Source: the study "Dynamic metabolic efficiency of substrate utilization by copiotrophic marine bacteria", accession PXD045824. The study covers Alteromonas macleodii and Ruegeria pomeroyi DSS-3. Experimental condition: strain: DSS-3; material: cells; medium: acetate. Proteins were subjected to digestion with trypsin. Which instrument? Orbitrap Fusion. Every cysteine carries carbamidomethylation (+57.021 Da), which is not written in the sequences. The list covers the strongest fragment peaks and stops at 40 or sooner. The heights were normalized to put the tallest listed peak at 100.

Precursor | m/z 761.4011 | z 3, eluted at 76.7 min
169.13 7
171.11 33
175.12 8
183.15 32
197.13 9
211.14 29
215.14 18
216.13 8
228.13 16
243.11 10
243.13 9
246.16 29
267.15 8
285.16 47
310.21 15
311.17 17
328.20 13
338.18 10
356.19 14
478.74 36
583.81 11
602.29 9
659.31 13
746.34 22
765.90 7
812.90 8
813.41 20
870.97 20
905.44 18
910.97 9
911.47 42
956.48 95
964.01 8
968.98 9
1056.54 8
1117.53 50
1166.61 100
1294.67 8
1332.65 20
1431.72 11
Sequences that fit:
#1 VAADGGAPIVVSKPDSPQAEAFR (0.90)
Elemental formula: C100H160N28O33; Mass error: +4.9 ppm; Share of listed intensity explained: 22%; Bond coverage: 8 of 22; Protein's organism: Ruegeria pomeroyi
Ions assigned: 1117.53 -> y10, 171.11 -> b2, 870.97 -> y16^2, 1332.65 -> y12, 905.44 -> y8, 310.21 -> int. PIV, 1431.72 -> y13, 1056.54 -> y21^2, 175.12 -> y1, 765.90 -> y14^2